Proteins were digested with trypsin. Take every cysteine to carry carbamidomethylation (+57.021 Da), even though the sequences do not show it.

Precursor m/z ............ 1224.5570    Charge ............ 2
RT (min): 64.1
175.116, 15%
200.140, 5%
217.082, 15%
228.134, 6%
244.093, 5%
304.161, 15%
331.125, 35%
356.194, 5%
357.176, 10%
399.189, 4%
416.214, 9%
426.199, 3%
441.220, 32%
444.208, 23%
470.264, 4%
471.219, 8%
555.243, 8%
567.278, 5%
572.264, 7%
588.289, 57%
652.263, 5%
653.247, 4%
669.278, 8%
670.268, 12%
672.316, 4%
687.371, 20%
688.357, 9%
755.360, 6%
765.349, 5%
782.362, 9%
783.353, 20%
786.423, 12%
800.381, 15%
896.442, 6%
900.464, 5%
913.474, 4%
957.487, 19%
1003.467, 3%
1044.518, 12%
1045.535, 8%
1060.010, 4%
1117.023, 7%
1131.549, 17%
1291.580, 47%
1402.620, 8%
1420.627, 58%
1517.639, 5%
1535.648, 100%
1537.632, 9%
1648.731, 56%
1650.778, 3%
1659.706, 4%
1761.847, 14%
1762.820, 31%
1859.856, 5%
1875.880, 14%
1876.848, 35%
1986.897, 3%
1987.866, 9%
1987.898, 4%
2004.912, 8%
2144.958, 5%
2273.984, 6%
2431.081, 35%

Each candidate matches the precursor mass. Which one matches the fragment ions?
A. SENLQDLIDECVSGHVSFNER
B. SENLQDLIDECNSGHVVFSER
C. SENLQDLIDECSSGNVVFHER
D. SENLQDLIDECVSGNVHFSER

C, namely SENLQDLIDECSSGNVVFHER.

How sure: secure
Peak labels: y13 1535.65, y12 1420.63, y4 588.29, y14 1648.73, y11 1291.58, y16 1876.85, b3 331.13, y3 441.22, b4 444.21, b7-NH3 783.35, y8 957.49, y10 1131.55, y1 175.12, b2 217.08, b7 800.38, y2 304.16, y15 1761.85, b6-NH3 670.27, y6 786.42, y9 1044.52, ENL internal 357.18, a4 416.21, y17-NH3 1987.87, b7-H2O 782.36, y17 2004.91, NLQD internal 471.22, b6-H2O 669.28, b5-NH3 555.24, y12-H2O 1402.62, b5 572.26, b8-NH3 896.44, NL internal 228.13, b20 2273.98, b19 2144.96, NLQ internal 356.19, NL-CO internal 200.14, y13-H2O 1517.64, y7 900.46, EN internal 244.09, y17-H2O 13C 1987.90, b8 913.47, LQDL internal 470.26, b4-H2O 426.20, y17-H2O 1986.90